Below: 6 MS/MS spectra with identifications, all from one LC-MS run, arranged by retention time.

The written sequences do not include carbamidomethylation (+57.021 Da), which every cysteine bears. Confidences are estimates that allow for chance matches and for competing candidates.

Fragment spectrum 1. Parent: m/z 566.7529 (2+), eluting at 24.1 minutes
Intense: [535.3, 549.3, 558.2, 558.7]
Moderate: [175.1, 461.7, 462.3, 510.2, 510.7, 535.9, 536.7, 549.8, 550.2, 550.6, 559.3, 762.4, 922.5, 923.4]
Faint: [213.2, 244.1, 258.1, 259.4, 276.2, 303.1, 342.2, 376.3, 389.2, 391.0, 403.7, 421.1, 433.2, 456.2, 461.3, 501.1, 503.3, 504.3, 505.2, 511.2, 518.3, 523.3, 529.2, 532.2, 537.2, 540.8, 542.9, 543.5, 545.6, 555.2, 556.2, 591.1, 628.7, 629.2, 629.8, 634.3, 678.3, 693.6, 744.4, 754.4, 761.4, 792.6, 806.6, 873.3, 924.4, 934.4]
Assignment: NPCQEDITR [confident]
Theoretical neutral mass: 1131.4979 Da
Explained intensity: 28%
From protein: Uncharacterized protein (AB1Y20_001193, A0AB34KBU5)
Organism: Prymnesium parvum
Fragment ions:
y1+	175.1
y2-H2O+	258.1
y2+	276.2
y3+	389.2
y7++	461.7
y4+	504.3
y8++	510.2
precursor-NH3++	558.7
b5+	629.2
y6+	761.4

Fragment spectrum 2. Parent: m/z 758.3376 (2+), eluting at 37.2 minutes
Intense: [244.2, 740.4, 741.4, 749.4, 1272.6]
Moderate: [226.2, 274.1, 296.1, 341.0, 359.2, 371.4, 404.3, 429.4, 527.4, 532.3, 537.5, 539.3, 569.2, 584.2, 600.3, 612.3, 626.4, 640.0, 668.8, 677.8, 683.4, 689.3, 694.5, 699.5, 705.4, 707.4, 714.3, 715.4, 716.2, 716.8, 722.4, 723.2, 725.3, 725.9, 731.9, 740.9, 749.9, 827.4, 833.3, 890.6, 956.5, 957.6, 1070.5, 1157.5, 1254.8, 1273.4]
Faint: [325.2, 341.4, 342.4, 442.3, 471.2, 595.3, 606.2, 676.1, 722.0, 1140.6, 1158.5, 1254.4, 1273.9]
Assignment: AMDQNEGSGGPIDPK [confident]
Theoretical neutral mass: 1514.6671 Da
Explained intensity: 34%
From protein: PKZILLA-1 giant polyketide synthase (PKZILLA-1, A0AB34IYJ6)
Organism: Prymnesium parvum
Fragment ions:
y2-H2O+	226.2
y2+	244.2
y7++	342.4
y3+	359.2
a5+	532.3
y5+	569.2
y6+	626.4
y7+	683.4
b6+	689.3
precursor-H2O++	749.4
y9+	827.4
b8+	833.3
y10+	956.5
y11+	1070.5
b12-NH3+	1140.6
b12+	1157.5
b12+ iso1	1158.5
b13+	1272.6

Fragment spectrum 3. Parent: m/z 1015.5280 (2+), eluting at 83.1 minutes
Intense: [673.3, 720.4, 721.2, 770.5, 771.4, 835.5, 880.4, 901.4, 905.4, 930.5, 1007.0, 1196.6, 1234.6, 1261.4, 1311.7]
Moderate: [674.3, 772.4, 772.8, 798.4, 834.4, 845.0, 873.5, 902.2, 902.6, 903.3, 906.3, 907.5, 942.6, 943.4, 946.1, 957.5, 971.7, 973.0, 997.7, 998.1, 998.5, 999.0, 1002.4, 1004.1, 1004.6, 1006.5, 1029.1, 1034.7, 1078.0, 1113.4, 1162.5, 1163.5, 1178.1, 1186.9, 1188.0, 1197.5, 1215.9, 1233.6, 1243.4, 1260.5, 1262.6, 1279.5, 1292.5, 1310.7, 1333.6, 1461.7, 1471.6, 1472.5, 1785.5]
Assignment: IVAGGTAGAVASAVANPTDLM(+15.99)K [probable]
Theoretical neutral mass: 2029.0514 Da
Explained intensity: 20%
From protein: Uncharacterized protein (AB1Y20_004965, A0AB34J4K9)
Organism: Prymnesium parvum
Fragment ions:
y6+	720.4
y7+	834.4
y8+	905.4
y8+ iso1	906.3
y9+	1004.6
precursor-H2O++	1007.0
y11+	1162.5
b15+	1196.6
b15+ iso1	1197.5
y12+	1233.6
b16+	1310.7

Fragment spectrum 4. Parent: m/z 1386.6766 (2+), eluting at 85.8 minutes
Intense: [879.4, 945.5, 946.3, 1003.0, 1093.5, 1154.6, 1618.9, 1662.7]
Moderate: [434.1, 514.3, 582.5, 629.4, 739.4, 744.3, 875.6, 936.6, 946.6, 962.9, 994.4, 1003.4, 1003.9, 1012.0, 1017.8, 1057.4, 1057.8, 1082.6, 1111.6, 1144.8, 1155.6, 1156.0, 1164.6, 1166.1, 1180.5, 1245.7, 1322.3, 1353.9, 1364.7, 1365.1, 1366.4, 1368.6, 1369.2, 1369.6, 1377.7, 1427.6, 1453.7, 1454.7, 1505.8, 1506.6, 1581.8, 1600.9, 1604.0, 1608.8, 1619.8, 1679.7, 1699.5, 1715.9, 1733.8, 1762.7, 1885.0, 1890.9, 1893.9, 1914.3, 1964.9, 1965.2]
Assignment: AVAQPVSDDRDIQNVATIATGSEAMGR [probable]
Theoretical neutral mass: 2771.3508 Da
Explained intensity: 49%
From protein: Uncharacterized protein (AB1Y20_020727, A0AB34JUF9)
Organism: Prymnesium parvum
Fragment ions:
y4+	434.1
y9+	879.4
y18++	945.5
y19++	1003.0
y11+	1093.5
b11+	1154.6
b11+ iso1	1155.6
y12+	1164.6
y13-H2O+	1245.7
y15+	1505.8
y16-H2O+	1600.9
b15+	1608.8
y16+	1618.9
y16+ iso1	1619.8
b16+	1679.7
y17-H2O+	1715.9
y17+	1733.8
b18+	1893.9
b19+	1964.9

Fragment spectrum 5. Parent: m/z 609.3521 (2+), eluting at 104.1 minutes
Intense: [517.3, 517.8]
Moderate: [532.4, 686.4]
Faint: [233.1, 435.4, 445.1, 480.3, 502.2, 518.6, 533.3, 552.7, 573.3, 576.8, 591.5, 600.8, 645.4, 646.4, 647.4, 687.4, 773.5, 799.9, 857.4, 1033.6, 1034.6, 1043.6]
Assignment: LAPYQIPFLR [confident]
Theoretical neutral mass: 1216.6968 Da
Explained intensity: 69%
From protein: Uncharacterized protein (AB1Y20_015399, A0AB34JY92)
Organism: Prymnesium parvum
Fragment ions:
y3+	435.4
y8++	517.3
y4+	532.4
y4+ iso1	533.3
b5+	573.3
y5+	645.4
y5+ iso1	646.4
b6+	686.4
b6+ iso1	687.4
y6+	773.5
y8+	1033.6
y8+ iso1	1034.6
b9+	1043.6

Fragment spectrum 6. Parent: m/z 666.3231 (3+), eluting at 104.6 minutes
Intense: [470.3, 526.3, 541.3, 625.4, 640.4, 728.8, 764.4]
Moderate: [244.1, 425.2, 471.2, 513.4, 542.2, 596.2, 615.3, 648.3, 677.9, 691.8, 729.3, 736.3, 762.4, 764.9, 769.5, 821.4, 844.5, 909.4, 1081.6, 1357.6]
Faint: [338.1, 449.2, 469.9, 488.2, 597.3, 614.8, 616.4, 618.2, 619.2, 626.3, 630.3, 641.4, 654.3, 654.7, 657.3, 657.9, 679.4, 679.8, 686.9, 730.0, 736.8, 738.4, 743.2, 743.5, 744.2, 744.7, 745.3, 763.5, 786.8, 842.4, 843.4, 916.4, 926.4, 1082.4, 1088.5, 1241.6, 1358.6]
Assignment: IGTNSAAFFGDFEVAPEPK [confident]
Theoretical neutral mass: 1995.9578 Da
Explained intensity: 65%
From protein: hydroxymethylbilane synthase (AB1Y20_003797, A0AB34J8B4)
Organism: Prymnesium parvum
Fragment ions:
y2+	244.1
y4+	470.3
y4+ iso1	471.2
b6-H2O+	526.3
y5+	541.3
y5+ iso1	542.2
b12++	614.8
b7+	615.3
b7+ iso1	616.4
y11++	618.2
y6+	640.4
y6+ iso1	641.4
b13++	679.4
y12++	691.8
b14++	728.8
b8+	762.4
b8+ iso1	763.5
b15++	764.4
y7+	769.5
b9+	909.4
y8+	916.4
b11+	1081.6
y10+	1088.5
b13+	1357.6
b13+ iso1	1358.6

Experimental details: The biological material was derived from Prymnesium parvum. Experimental condition: strain: 12B1; material: lyophilized cell pellet; extract: tryptic peptides (urea/SDS lysate). The digesting enzyme was trypsin. Mass spectrometer: Orbitrap Fusion. Fragmentation method: CID. Low-resolution MS/MS; allow 0.5 m/z on fragment masses.